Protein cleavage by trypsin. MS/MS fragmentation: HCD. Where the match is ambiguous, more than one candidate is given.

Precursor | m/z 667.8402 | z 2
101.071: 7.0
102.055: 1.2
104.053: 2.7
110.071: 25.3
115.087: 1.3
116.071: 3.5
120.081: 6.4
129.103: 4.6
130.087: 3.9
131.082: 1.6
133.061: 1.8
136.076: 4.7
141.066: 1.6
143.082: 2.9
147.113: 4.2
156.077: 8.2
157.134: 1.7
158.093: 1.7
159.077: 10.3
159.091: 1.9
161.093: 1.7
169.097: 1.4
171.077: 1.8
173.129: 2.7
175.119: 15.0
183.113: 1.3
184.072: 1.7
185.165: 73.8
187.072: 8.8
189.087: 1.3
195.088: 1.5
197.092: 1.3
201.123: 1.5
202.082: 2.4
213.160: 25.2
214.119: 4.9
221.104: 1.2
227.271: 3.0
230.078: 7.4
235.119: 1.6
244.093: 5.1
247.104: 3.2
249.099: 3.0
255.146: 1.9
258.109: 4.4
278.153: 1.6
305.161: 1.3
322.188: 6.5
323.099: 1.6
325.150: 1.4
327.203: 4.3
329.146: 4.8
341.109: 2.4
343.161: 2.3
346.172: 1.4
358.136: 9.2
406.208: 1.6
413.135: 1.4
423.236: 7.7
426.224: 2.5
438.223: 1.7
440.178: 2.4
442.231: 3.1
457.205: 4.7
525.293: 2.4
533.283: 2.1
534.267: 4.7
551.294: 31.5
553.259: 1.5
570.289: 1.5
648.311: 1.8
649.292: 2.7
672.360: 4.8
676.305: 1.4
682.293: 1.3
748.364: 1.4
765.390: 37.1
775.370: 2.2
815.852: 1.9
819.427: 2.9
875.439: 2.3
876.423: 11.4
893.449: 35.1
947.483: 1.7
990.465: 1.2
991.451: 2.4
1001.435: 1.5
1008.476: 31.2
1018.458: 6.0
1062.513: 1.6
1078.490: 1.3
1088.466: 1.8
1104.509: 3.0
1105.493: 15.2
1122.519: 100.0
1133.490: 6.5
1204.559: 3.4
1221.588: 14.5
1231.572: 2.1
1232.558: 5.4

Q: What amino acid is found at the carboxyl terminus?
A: Arginine, written R.

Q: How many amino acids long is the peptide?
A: The peptide has 11 residues.

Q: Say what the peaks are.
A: 175.119 is y1, 322.188 is y2, 423.236 is y3, 551.294 is y4, 765.390 is y6, 893.449 is y7, 1008.476 is y8, 1122.519 is y9, 1221.588 is y10, 213.160 is b2, 327.203 is b3, 442.231 is b4, 570.289 is b5, 158.093 is y1-17, 305.161 is y2-17, 406.208 is y3-17, 533.283 is y4-18, 534.267 is y4-17, 648.311 is y5-18, 649.292 is y5-17, 325.150 is y5-17^2, 748.364 is y6-17, 875.439 is y7-18, 876.423 is y7-17, 438.223 is y7-18^2, 990.465 is y8-18, 991.451 is y8-17, 1104.509 is y9-18, 1105.493 is y9-17, 1204.559 is y10-17, 553.259 is b5-17, 185.165 is a2, 202.082 is internal ND-28, 214.119 is internal VN, 230.078 is internal ND, 244.093 is internal DQ, 329.146 is internal VND, 343.161 is internal DQV, 358.136 is internal NDQ, 457.205 is internal VNDQ, 101.071 is Q immonium, 120.081 is F immonium

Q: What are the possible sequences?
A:
1. IVNDQVDQTFR (confidence 0.99)

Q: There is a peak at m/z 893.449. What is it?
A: m/z 893.449 is due to y7, that is, the last 7 residues (QVDQTFR), charge 1+.

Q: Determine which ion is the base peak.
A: m/z 1122.519 is assigned as y9, that is, the last 9 residues (NDQVDQTFR), charge 1+.

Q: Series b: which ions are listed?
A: b2, b3, b4 and b5.